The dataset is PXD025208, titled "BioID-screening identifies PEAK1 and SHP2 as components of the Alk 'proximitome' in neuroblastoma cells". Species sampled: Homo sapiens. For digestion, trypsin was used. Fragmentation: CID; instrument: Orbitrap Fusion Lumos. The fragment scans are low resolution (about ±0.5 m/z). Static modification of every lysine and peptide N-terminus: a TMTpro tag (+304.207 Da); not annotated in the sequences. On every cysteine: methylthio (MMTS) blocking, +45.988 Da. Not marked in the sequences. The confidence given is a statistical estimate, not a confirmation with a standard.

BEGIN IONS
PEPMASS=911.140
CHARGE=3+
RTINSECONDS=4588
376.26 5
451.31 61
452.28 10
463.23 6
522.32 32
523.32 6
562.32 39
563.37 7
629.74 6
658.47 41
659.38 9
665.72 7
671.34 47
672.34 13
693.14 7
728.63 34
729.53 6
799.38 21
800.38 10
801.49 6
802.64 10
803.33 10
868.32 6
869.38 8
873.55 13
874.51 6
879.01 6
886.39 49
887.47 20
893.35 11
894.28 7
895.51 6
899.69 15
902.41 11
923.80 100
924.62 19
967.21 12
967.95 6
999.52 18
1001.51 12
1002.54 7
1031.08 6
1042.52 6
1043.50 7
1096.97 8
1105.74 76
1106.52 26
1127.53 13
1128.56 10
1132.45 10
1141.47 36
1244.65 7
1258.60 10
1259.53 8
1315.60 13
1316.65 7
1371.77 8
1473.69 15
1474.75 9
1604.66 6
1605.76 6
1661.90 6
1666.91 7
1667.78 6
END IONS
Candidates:
- ASVPTIQDQASAMQLSQCAK (0.99)
Molecular formula: C102[13C]14H197N27[15N]4O37S3; Calculated mass: 2730.4000 Da; Explained intensity: 81%; Backbone bonds with an ion: 15 of 19; Measured neutral mass: 2730.398 Da; Order not shown by the fragments: P4-I6, D8-Q9, S11-A12
Fragment matches: 376.26 b1; 451.31 y1; 452.28 y1+i; 463.23 b2; 522.32 y2; 523.32 y2+i; 562.32 b3; 563.37 b3+i; 629.74 y8²⁺; 658.47 b10²⁺; 671.34 y3; 672.34 y3+i; 728.63 b12-H2O²⁺; 799.38 y4; 800.38 y4+i; 802.64 b13²⁺; 868.32 y5-H2O; 869.38 y5-NH3; 873.55 b6; 874.51 b6+i; 886.39 y5; 887.47 y5+i; 923.80 b15²⁺; 967.21 b16²⁺; 999.52 y6; 1001.51 b7; 1002.54 b7+i; 1031.08 b17²⁺; 1096.97 b18-H2O²⁺ or b18-NH3²⁺; 1105.74 b18²⁺; 1127.53 y7; 1128.56 y7+i; 1141.47 b19²⁺; 1244.65 b9; 1258.60 y8; 1259.53 y8+i; 1315.60 b10; 1316.65 b10+i; 1473.69 b12; 1474.75 b12+i; 1604.66 b13; 1605.76 b13+i